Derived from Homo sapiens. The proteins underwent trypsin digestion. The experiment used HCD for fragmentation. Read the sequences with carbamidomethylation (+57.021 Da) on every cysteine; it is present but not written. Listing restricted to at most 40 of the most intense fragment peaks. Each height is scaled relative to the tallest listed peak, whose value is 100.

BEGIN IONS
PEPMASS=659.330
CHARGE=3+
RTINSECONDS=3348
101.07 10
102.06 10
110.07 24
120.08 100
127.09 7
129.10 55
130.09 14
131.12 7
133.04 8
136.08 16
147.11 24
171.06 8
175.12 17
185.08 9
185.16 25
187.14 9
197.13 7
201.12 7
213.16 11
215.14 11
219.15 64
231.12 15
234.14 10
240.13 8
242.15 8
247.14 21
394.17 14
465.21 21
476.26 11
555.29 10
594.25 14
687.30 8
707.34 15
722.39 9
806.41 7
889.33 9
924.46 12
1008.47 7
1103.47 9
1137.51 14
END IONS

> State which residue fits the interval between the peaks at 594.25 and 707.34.
Gap 113.09: leucine or isoleucine (L/I), residue mass 113.08.

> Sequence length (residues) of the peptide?
A total of 17 residues.

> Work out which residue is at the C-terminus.
K (lysine).

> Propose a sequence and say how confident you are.
* FVVEKHVESDVLEACSK (99%)

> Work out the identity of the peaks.
immonium E 102.06, immonium H 110.07, immonium F 120.08, y1-H2O 129.10, y1-NH3 130.09, immonium C(cam) 133.04, y1 147.11, int VL-CO 185.16, int VL 213.16, a2 219.15, y2 234.14, b2 247.14, y3 394.17, y4 465.21, y5 594.25, y6 707.34, b6-H2O 722.39, y7 806.41, y9 1008.47, y10 1137.51